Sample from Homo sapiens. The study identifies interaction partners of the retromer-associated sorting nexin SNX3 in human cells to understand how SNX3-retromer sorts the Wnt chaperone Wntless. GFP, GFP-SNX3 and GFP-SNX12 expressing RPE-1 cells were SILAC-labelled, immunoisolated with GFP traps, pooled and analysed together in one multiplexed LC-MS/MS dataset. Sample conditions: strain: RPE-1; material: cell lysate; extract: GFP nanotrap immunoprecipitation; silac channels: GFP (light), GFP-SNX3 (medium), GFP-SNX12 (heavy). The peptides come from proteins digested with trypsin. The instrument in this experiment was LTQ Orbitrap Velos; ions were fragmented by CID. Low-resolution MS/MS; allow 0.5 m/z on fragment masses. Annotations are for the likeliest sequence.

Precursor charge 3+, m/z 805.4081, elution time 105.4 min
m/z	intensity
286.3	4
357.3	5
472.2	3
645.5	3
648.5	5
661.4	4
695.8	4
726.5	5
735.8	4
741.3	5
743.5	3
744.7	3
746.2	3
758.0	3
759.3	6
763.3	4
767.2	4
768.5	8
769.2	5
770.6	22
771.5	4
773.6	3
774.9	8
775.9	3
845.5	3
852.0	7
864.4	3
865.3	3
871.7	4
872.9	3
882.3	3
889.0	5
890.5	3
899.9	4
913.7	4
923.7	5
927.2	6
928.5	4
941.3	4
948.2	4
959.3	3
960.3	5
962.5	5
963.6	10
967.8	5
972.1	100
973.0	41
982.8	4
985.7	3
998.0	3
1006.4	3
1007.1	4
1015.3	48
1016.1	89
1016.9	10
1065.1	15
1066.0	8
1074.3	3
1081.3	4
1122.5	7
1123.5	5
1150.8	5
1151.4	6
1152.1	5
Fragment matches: b3 = 286.3, b5 = 472.2, y11++ = 645.5, y16++ = 923.7, y17++ = 972.1, y18++ = 1015.3, y19++ = 1065.1
Putative peptide: LGDVSPTQIDVSQFGSFK[Label:13C(6)15N(2)]EDTK[Label:13C(6)15N(2)]
P(correct): 90%
Molecular formula: C93[13C]12H164N22[15N]4O38 | Calculated monoisotopic mass: 2413.1984 Da | Intensity explained: 31% | Backbone bonds with an ion: 5 of 21 | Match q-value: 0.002 | Protein: Microtubule-associated protein 1B (MAP1B, P46821) | Position in protein: 1497-1518 | Organism: Homo sapiens | Precursor neutral mass: 2413.202 Da | Residues the ladder does not order: L1-D3, T7-V11, S12-K22